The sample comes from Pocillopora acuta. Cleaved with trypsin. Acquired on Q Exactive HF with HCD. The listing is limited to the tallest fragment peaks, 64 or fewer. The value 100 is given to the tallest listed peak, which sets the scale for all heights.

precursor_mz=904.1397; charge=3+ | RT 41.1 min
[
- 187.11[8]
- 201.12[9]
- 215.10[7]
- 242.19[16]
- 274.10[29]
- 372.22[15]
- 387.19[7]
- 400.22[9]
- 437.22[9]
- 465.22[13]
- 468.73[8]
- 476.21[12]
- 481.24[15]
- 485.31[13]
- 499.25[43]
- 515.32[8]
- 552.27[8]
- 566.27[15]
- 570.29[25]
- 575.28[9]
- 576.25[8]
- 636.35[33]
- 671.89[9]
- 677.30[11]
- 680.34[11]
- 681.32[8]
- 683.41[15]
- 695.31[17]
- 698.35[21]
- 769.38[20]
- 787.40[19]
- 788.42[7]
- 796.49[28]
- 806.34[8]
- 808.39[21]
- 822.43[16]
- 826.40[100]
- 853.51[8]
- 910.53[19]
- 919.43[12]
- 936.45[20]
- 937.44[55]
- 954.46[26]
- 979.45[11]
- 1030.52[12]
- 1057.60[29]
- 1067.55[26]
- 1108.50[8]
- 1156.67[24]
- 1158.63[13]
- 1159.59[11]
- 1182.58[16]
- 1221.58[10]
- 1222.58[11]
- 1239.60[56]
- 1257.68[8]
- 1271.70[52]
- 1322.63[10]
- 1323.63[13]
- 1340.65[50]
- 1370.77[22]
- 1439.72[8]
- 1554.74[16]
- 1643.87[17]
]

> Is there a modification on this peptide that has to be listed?
Negative.

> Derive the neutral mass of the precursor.
Neutral mass: 2709.397 Da; formula: (m/z − 1.00728) × 3.

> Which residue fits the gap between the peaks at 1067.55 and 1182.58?
Here the gap is 115.03, a match for aspartate (D) with its residue mass of 115.03.

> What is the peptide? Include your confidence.
IKVGSPTIGGFVDVTGDLQGAQAHTEL - firm, 99%

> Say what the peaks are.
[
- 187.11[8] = int VD-CO
- 201.12[9] = int VT
- 215.10[7] = int VD
- 242.19[16] = b2
- 274.10[29] = int TGD
- 372.22[15] = int KVGS
- 387.19[7] = int TGDL
- 400.22[9] = ?
- 437.22[9] = ?
- 465.22[13] = ?
- 468.73[8] = y9-H2O++
- 476.21[12] = ?
- 481.24[15] = y4-H2O
- 485.31[13] = b5
- 499.25[43] = y4
- 515.32[8] = ?
- 552.27[8] = y5-H2O
- 566.27[15] = ?
- 570.29[25] = y5
- 575.28[9] = ?
- 576.25[8] = ?
- 636.35[33] = b13++
- 671.89[9] = ?
- 677.30[11] = ?
- 680.34[11] = y6-H2O
- 681.32[8] = y6-NH3
- 683.41[15] = b7
- 695.31[17] = ?
- 698.35[21] = y6
- 769.38[20] = y7
- 787.40[19] = ?
- 788.42[7] = ?
- 796.49[28] = b8
- 806.34[8] = ?
- 808.39[21] = y8-H2O
- 822.43[16] = b17++
- 826.40[100] = y8
- 853.51[8] = b9
- 910.53[19] = b10
- 919.43[12] = ?
- 936.45[20] = y9-H2O
- 937.44[55] = y9-NH3
- 954.46[26] = y9
- 979.45[11] = ?
- 1030.52[12] = ?
- 1057.60[29] = b11
- 1067.55[26] = y10
- 1108.50[8] = ?
- 1156.67[24] = b12
- 1158.63[13] = ?
- 1159.59[11] = ?
- 1182.58[16] = y11
- 1221.58[10] = y12-H2O
- 1222.58[11] = y12-NH3
- 1239.60[56] = y12
- 1257.68[8] = ?
- 1271.70[52] = b13
- 1322.63[10] = y13-H2O
- 1323.63[13] = y13-H2O iso1
- 1340.65[50] = y13
- 1370.77[22] = b14
- 1439.72[8] = y14
- 1554.74[16] = y15
- 1643.87[17] = b17
]